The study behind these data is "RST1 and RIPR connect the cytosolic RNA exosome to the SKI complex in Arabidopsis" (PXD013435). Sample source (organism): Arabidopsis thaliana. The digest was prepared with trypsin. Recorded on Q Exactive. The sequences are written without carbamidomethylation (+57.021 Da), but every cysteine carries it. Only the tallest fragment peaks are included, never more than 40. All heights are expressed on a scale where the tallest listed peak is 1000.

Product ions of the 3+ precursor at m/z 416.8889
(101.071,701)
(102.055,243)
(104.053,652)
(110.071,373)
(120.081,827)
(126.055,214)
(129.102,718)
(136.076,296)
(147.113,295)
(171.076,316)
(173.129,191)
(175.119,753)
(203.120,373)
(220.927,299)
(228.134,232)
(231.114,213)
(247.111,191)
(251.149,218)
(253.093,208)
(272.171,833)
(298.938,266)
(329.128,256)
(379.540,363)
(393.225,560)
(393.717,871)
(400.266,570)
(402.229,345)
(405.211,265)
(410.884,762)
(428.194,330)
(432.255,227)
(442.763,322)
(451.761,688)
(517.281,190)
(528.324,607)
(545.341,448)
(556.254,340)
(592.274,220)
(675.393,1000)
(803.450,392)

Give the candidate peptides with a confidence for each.
1) QSMVQFQKPR (99%)

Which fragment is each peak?
175.119: y1+ | 272.171: y2+ | 400.266: y3+ | 528.324: y4+ | 675.393: y5+ | 803.450: y6+ | 402.229: y6++ | 451.761: y7++ | 517.281: y8++ | 393.717: y6-NH3++ | 329.128: b3-H2O+ | 428.194: b4-H2O+ | 556.254: b5-H2O+ | 101.071: a1+ | 410.884: prec-H2O+++ | 203.120: internal-MV-CO | 228.134: internal-VQ | 231.114: internal-MV | 104.053: imm M | 120.081: imm F